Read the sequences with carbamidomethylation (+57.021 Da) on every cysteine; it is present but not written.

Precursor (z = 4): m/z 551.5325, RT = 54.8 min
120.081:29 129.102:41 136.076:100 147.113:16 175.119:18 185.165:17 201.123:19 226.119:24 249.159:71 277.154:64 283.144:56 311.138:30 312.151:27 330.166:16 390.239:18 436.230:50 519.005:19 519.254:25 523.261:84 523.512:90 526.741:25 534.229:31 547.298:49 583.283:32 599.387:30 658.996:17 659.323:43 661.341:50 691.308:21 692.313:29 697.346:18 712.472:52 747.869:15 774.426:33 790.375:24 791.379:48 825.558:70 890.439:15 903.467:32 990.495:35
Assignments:
m/z 175.12: y1
m/z 526.74: y9++
m/z 583.28: y10++
m/z 747.87: y13++
m/z 697.35: y19+++
m/z 523.26: y19++++
m/z 120.08: immonium F
m/z 523.51: y19++++ isotope
Call: LPQEAGLSNKIDDESGAFRR
Probability correct: 0.90
PTMs: none
Elemental formula: C93H151N29O33
Share of listed intensity explained: 21%
Backbone bonds with an ion: 5 of 19
Measured neutral mass: 2202.101 Da
Stretches of unproven order: P2-L7, S8-K10, D12-R19
Probably co-isolated: LSEINPQFR/2 at m/z 552.29, with b2 201.12, b3 330.17, y4 547.30, y5 661.34, y6 774.43, y7 903.47, y8 990.50

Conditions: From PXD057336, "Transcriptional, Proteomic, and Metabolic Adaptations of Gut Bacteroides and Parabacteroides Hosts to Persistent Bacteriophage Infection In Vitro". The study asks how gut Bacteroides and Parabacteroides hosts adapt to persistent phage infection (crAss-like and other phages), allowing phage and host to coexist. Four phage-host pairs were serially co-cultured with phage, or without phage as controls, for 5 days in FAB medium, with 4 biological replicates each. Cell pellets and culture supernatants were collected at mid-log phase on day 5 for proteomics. Protein cleavage by trypsin. MS instrument: Orbitrap Exploris 480 | fragmentation: HCD.